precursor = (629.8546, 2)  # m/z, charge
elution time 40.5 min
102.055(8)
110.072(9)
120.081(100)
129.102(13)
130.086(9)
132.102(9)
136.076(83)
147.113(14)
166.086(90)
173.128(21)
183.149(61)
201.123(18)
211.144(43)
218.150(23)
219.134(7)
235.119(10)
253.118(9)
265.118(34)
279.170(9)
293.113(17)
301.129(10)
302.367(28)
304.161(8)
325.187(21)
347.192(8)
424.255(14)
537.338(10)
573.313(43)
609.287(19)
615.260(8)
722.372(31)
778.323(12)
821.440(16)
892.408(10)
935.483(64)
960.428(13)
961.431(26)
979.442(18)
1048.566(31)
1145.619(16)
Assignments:
120.081 immonium F
935.483 y8
183.149 a2
211.144 b2
573.313 y10^2
722.372 y6
1048.566 y9
218.150 y2
325.187 int(PIN)
609.287 y5
201.123 y2-17
821.440 y7
1145.619 y10
424.255 int(PINV)
147.113 y1
129.102 y1-18
537.338 b5
130.086 y1-17
347.192 y3
102.055 immonium E
Possible identities:
1. IPINVLFDEAK | almost certain, 99%
Mods: none
Chemical formula: C59H95N13O17
Bonds covered: 9 of 10
Observed mass: 1257.695 Da
Order not shown by the fragments: F7-D8

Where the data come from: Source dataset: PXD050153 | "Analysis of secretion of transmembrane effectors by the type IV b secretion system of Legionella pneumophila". Sample species: Legionella pneumophila. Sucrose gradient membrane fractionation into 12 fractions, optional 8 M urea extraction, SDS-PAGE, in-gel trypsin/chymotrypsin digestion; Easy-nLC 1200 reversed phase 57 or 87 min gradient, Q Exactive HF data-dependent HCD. The proteins underwent trypsin digestion. Fragmentation technique: HCD.